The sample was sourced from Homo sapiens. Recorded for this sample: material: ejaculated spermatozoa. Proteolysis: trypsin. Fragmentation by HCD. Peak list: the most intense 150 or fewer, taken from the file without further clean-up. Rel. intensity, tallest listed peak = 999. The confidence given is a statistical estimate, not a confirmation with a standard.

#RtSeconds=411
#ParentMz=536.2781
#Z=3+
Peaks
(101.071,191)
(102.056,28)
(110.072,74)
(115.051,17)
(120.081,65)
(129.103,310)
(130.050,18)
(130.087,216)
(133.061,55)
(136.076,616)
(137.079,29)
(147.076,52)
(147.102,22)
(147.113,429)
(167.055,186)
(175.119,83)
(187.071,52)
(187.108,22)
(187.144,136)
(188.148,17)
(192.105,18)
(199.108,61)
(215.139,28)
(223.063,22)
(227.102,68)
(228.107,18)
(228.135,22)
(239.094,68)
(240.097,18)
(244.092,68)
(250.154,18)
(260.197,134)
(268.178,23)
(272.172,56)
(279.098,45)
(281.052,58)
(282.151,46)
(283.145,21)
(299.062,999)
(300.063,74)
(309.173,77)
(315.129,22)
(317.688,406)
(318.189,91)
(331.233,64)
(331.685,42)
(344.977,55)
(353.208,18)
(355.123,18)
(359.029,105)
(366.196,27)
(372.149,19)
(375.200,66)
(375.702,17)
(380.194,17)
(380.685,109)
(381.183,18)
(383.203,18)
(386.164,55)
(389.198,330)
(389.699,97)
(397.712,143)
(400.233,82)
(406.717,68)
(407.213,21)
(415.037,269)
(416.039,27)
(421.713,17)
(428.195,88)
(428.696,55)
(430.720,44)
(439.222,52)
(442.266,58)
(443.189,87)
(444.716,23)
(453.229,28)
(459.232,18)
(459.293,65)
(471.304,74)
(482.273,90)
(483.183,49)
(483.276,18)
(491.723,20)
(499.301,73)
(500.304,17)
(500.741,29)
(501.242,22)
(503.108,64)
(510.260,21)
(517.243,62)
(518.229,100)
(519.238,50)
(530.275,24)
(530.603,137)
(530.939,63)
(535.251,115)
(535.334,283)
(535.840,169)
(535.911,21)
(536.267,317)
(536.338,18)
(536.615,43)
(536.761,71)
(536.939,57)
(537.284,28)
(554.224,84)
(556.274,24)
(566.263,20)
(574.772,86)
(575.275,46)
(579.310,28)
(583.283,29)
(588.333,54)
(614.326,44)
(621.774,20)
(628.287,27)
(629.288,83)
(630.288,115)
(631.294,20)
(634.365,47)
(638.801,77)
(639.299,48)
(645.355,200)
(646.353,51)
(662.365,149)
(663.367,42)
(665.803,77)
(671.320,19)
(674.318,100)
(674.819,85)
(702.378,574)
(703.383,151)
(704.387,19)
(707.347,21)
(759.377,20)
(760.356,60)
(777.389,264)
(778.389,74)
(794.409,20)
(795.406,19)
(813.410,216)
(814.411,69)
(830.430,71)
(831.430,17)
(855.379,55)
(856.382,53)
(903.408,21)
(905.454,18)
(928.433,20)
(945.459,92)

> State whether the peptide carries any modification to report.
No, there is none to report.

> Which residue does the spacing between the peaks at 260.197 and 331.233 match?
The step is 71.036; alanine (A) has residue mass 71.037 and matches it.

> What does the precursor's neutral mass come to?
That works out to 1605.812 Da: (m/z − 1.00728) × 3.

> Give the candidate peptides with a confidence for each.
KRDVYDQGGEQAIK
ID confidence: 99%

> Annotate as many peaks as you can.
imm(Q) = 101.071, imm(E) = 102.056, int GG = 115.051, y1-18 = 129.103, y1-17 = 130.087, imm(Y) = 136.076, imm(Y) isotope = 137.079, y1 = 147.113, int GE = 187.071, b3-17^2+ = 192.105, int DQ = 244.092, b4^2+ = 250.154, y2 = 260.197, b2-17 = 268.178, int YD = 279.098, int GEQ = 315.129, y3 = 331.233, b5^2+ = 331.685, int QGGE = 372.149, b6-18^2+ = 380.194, b6-17^2+ = 380.685, b6-17^2+ isotope = 381.183, b3-17 = 383.203, int GEQA = 386.164, b6^2+ = 389.198, b6^2+ isotope = 389.699, b3 = 400.233, y8-18^2+ = 406.717, y8-17^2+ = 407.213, y4-17 = 442.266, b7-17^2+ = 444.716, b7^2+ = 453.229, y4 = 459.293, a4 = 471.304, b4-17 = 482.273, b4-17 isotope = 483.276, b4 = 499.301, b4 isotope = 500.304, precursor-18^3+ = 530.275, precursor-17^3+ = 530.603, precursor-17^3+ isotope = 530.939, b10-17^2+ = 566.263, b10^2+ = 574.772, b10^2+ isotope = 575.275, y5 = 588.333, b11-17^2+ = 630.288, a5 = 634.365, b11^2+ = 638.801, b11^2+ isotope = 639.299, y6 = 645.355, y6 isotope = 646.353, b5 = 662.365, b5 isotope = 663.367, b12-17^2+ = 665.803, b12^2+ = 674.318, b12^2+ isotope = 674.819, y7 = 702.378, y7 isotope = 703.383, y7 2nd isotope = 704.387, b6-18 = 759.377, b6-17 = 760.356, b6 = 777.389, b6 isotope = 778.389, y8-17 = 813.410, y8-17 isotope = 814.411, y8 = 830.430, y8 isotope = 831.430, b7 = 905.454, y9-17 = 928.433, y9 = 945.459

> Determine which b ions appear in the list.
b3, b4, b5, b6, b7, b10, b11 and b12.

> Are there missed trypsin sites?
The peptide has 2, after K1 and R2.

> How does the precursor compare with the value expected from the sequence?
Computed m/z 536.2776, giving +0.9 ppm error.

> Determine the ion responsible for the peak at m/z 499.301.
That's b4 at m/z 499.301, in other words the first 4 residues (KRDV), charge 1+.